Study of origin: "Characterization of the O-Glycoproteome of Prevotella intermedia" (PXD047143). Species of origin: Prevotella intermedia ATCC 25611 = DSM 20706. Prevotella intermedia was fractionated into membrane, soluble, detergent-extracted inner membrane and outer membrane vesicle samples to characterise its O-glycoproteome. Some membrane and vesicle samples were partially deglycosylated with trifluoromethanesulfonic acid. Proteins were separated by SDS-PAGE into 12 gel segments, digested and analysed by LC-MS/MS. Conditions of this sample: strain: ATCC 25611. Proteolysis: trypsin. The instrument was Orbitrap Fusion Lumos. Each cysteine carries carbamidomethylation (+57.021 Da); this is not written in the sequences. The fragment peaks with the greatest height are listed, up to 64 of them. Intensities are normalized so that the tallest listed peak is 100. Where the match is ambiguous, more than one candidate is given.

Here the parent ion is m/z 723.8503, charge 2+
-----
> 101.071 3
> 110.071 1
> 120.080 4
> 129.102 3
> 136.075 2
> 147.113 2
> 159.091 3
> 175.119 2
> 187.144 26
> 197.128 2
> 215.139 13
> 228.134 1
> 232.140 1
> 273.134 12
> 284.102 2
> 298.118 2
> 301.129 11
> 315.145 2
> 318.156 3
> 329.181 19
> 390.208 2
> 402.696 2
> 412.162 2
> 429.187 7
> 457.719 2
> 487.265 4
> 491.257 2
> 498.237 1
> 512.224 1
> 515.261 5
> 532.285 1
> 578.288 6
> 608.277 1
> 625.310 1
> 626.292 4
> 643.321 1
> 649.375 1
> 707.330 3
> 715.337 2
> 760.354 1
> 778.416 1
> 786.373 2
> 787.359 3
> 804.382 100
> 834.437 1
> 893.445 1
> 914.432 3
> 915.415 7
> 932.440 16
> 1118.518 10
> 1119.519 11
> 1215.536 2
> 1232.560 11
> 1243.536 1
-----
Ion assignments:
804.382: y8
187.144: a2
329.181: b3
932.440: y9
215.139: b2
273.134: int NW-CO
1119.519: y10 13C
1232.560: y11
301.129: int NW
1118.518: y10
915.415: y9-NH3
429.187: int NWQ
578.288: y6
515.261: b4
626.292: b5-NH3
487.265: a4
787.359: y8-NH3
159.091: W immonium
707.330: y7
101.071: Q immonium
914.432: y9-H2O
315.145: int WQ
175.119: y1
786.373: y8-H2O
491.257: y5
197.128: b2-H2O
457.719: y9-H2O++
715.337: parent-NH3++
402.696: y8++
390.208: y4
1215.536: y11-NH3
228.134: int IN
232.140: y2
608.277: y11-NH3++
643.321: b5
498.237: b4-NH3
625.310: b5-H2O
Sequence: TINWQPESTGTGR - 99%
Mods: none; Molecular formula: C61H95N19O22; Calculated monoisotopic mass: 1445.6899 Da; Precursor error: -2.7 ppm; Explained intensity: 91%; Bonds covered: 10 of 12; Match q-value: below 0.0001; Species: Prevotella intermedia; Order not shown by the fragments: T1-I2, G10-T11